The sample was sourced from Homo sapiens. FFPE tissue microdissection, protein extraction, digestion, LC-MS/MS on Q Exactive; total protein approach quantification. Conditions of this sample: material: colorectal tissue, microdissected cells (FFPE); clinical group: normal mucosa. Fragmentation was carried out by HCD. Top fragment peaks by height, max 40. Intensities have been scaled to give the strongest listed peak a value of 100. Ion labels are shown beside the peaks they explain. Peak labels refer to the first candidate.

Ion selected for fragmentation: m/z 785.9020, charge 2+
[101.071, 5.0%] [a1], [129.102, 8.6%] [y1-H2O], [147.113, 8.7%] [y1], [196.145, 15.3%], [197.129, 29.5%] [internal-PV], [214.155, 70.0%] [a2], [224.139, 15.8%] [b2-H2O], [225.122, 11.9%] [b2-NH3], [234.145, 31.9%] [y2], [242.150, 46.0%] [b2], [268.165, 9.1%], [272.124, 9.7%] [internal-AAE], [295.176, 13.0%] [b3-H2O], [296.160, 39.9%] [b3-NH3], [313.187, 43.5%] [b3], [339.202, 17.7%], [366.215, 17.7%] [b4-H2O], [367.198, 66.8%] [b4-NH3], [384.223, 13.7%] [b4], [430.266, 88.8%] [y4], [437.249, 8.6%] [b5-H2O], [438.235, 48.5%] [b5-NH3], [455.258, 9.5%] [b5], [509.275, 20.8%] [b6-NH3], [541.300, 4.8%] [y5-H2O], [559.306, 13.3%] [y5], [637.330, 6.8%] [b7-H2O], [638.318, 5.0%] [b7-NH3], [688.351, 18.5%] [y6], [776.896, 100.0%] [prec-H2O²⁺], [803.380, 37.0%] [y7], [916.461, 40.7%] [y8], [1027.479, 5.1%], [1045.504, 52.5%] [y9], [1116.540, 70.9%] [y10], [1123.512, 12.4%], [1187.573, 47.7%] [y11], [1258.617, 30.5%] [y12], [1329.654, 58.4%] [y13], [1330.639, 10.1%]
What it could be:
1. QLAAAAEIDEEPVSK	almost certain, 99%
Chemical formula: C67H111N17O26
Calculated monoisotopic mass: 1569.7886 Da
Cleavages seen: 12 of 14
Source protein: Nascent polypeptide-associated complex subunit alpha (NACA, Q13765)
Species: Homo sapiens
Observed mass: 1569.789 Da
Residues whose order the peaks leave open: Q1-L2, P12-V13